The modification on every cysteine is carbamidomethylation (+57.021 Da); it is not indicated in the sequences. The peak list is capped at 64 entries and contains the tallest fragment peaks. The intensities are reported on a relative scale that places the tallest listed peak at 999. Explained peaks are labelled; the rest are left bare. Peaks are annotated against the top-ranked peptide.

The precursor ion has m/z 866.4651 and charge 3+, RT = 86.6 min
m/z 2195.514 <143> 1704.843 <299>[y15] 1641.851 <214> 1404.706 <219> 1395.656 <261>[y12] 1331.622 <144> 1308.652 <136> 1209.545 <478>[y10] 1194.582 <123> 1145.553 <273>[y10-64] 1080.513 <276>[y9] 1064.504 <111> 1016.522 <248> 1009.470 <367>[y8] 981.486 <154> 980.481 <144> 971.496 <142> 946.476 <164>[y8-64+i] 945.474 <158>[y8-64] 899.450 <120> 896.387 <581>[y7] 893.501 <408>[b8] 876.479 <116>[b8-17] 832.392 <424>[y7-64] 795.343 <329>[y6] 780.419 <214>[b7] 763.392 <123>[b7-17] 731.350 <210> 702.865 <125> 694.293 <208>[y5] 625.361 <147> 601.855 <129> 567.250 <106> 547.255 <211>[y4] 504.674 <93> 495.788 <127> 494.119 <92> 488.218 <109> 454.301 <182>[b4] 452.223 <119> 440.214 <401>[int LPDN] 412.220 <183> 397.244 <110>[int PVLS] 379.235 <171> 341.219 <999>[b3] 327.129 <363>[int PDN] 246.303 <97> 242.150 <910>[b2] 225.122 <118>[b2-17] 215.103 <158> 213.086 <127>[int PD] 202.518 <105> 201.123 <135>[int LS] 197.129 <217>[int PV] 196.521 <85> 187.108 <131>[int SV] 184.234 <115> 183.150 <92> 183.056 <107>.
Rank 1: LQVLPDNIPVLSVEALTTM[Oxidation]GWER
Reliability: 90%
Calculated monoisotopic mass: 2596.3571 Da; Precursor mass error: +6.3 ppm; Backbone bonds with an ion: 13 of 22; Measured neutral mass: 2596.373 Da; Order taken from the database: L1-Q2, P5-N7, P9-L11, S12-V13, G20-R23

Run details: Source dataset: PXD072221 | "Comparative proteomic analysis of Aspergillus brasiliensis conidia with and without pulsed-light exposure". In terms of species, the sample is from Aspergillus brasiliensis CBS 101740. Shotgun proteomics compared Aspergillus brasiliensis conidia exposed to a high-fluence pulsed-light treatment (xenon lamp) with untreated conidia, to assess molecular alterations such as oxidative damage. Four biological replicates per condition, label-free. The sample: strain: CBS 101740; material: conidia; treatment: untreated control; dose: 0 J/cm2. Cleaved with trypsin. Measurements were performed with Q Exactive HF as the instrument.